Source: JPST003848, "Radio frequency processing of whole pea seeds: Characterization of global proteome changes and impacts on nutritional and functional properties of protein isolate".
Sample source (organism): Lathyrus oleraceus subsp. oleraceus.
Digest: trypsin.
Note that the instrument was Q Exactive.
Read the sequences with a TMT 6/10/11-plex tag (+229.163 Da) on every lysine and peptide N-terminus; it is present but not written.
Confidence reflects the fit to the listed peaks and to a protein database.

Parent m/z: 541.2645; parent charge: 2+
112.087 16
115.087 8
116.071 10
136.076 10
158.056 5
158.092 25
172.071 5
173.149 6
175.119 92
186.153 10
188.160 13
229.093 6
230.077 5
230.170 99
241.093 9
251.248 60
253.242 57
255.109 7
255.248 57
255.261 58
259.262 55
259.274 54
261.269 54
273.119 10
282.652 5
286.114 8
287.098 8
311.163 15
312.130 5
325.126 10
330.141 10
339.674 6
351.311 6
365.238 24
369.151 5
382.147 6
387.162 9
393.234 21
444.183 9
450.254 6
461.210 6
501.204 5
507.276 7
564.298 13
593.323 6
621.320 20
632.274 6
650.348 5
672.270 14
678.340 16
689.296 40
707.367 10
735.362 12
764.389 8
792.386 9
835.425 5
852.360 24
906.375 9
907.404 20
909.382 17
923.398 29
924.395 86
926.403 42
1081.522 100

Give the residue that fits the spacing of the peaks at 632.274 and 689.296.
Difference 57.022, in line with glycine (G) (residue mass 57.021).

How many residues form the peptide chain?
It has 10 residues.

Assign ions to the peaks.
y(1)+ = 175.119; y(5)+ = 461.210; y(8)+ = 632.274; y(9)+ = 689.296; b(1)+ = 393.234; b(2)+ = 450.254; b(3)+ = 507.276; b(4)+ = 564.298; b(5)+ = 621.320; b(6)+ = 678.340; b(7)+ = 735.362; b(8)+ = 792.386; b(9)+ = 907.404; y(1)-NH3+ = 158.092; y(2)-NH3+ = 273.119; y(3)-NH3+ = 330.141; y(4)-NH3+ = 387.162; y(5)-NH3+ = 444.183; y(6)-NH3+ = 501.204; y(9)-NH3+ = 672.270; a(1)+ = 365.238; a(5)+ = 593.323; a(6)+ = 650.348; a(7)+ = 707.367; a(8)+ = 764.389; prec+ = 1081.522; internal GGG = 172.071; internal GGGG = 229.093; internal GGD = 230.077; internal GGGD = 287.098; imm R-NH3 = 112.087; imm Y = 136.076; tag ion = 230.170

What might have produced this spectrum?
YGGGGGGGDR [near certain, 99%]

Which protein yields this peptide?
RRM domain-containing protein (KIW84_074271, A0A9D4VTL5, Pisum sativum), residues 178 to 187.

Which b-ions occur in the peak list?
b1, b2, b3, b4, b5, b6, b7, b8 and b9.

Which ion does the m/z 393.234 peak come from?
It is b(1)+ at m/z 393.234: the first residue (Y), charge 1+.

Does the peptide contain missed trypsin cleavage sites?
None were missed.